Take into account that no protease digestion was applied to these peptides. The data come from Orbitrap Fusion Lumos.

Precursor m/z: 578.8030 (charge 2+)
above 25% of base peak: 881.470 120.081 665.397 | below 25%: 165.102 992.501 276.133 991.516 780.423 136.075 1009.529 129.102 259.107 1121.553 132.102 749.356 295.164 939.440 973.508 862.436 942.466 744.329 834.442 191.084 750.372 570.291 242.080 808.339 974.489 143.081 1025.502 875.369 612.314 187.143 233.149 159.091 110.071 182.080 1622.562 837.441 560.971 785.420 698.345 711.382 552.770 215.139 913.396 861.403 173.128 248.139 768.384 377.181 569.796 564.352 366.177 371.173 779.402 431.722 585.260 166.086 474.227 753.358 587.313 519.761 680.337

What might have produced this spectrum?
FQTDTRIYL
Match confidence: confident, 99%

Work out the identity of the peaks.
| m/z | ion |
|---|---|
| 120.081 | imm. F |
| 132.102 | y1 |
| 136.075 | imm. Y |
| 248.139 | a2 |
| 259.107 | b2-NH3 |
| 276.133 | b2 |
| 295.164 | y2 |
| 366.177 | b6-H2O^2 |
| 377.181 | b3 |
| 431.722 | b7^2 |
| 474.227 | int TDTR |
| 564.352 | y4 |
| 569.796 | precursor-H2O^2 |
| 570.291 | precursor-NH3^2 |
| 665.397 | y5 |
| 749.356 | b6 |
| 780.423 | y6 |
| 834.442 | a7 |
| 862.436 | b7 |
| 881.470 | y7 |
| 991.516 | y8-H2O |
| 992.501 | y8-NH3 |
| 1009.529 | y8 |
| 1025.502 | b8 |